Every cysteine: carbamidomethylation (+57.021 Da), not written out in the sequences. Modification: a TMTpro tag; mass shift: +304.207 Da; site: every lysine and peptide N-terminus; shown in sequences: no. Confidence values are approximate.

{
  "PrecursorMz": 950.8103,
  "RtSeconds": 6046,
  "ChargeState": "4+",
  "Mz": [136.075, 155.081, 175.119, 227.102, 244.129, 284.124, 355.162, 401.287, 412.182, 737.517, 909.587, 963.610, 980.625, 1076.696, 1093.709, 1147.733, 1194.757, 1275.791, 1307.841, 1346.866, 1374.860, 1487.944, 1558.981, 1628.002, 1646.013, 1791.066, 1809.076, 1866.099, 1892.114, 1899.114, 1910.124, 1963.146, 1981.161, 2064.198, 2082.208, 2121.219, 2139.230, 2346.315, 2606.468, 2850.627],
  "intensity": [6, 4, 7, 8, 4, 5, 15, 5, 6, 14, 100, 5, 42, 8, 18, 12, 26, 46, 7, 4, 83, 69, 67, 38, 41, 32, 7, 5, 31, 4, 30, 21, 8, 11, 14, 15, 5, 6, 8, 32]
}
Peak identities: Y immonium = 136.08, int(GP) = 155.08, y1 = 175.12, int(PE) = 227.10, int(GPE) = 284.12, int(PEQ) = 355.16, y3 = 401.29, int(GPEQ) = 412.18, b1 = 737.52, y8 = 909.59, b3 = 963.61, y9 = 980.63, b4 = 1076.70, y10 = 1093.71, b5 = 1147.73, y11 = 1194.76, b6 = 1275.79, y12 = 1307.84, a7 = 1346.87, b7 = 1374.86, b8 = 1487.94, b9 = 1558.98, b10-H2O = 1628.00, b10 = 1646.01, b11-H2O = 1791.07, b11 = 1809.08, b12-H2O = 1892.11, b12 = 1910.12, b13-H2O = 1963.15, b13 = 1981.16, b14-H2O = 2064.20, b14 = 2082.21, b15-H2O = 2121.22, b15 = 2139.23, b19 = 2606.47
Matches: {"KPEIAQVIASYTATGPEQLTLAPGQLILIR": 0.99}
Modifications: only the fixed ones
Precursor error: +0.3 ppm
Intensity explained: 94%
Backbone bonds with an ion: 21 of 29
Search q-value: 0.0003
Protein match: Intersectin-1 (Itsn1, Q9WVE9)
Precursor neutral mass: 3799.212 Da
Order not fixed by the main ion series: P2-E3, P16-Q18, P23-I27

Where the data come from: The sample is from Rattus norvegicus. Experimental condition: material: hippocampus; time: young adult (8 weeks old at start); tmt mix: ethanol gavage and water gavage rats; fraction: 20. Cleaved with trypsin. Acquisition instrument: Q Exactive HF.